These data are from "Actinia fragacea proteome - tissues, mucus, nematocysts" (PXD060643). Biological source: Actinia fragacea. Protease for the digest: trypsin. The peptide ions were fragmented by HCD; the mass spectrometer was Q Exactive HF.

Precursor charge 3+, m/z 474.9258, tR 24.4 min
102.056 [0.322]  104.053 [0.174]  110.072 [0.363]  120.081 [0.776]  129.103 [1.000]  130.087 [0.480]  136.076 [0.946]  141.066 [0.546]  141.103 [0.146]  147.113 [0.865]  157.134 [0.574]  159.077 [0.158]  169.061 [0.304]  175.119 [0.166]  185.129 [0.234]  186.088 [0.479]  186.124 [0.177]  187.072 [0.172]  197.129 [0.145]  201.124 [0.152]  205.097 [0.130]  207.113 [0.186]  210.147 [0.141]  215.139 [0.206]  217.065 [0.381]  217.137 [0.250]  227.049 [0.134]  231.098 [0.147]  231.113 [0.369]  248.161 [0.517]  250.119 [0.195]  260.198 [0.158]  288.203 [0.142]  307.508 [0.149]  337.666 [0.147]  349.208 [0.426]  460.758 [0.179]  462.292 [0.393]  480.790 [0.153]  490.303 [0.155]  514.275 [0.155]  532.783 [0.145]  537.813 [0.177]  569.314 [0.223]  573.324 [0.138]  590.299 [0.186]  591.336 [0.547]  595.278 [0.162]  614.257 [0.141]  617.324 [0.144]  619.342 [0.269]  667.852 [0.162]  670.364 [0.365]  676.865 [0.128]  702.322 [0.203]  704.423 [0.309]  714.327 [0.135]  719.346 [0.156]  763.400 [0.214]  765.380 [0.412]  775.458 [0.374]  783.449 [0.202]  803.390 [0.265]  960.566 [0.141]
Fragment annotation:
  147.113 y1 +K
  248.161 y2 +T
  349.208 y3 +T
  462.292 y4 +L
  591.336 y5 +E
  704.423 y6 +L
  775.458 y7 +A
  960.566 y8 +K(+57.02)
  480.790 y8²⁺
  537.813 y9²⁺ +N
  619.342 y10²⁺ +Y
  186.088 b2 +AN
  719.346 b6
  129.103 y1-H2O
  130.087 y1-NH3
  573.324 y5-H2O
  667.852 y11-NH3²⁺
  169.061 b2-NH3
  702.322 b6-NH3
  102.056 imm(E)
  136.076 imm(Y)
First choice: ANYNK(+57.02)ALELTTK
Confidence: high
Calculated monoisotopic mass: 1421.7514 Da
Explained intensity: 46%
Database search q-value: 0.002
Precursor neutral mass: 1421.756 Da
Order not fixed by the main ion series: A1-N2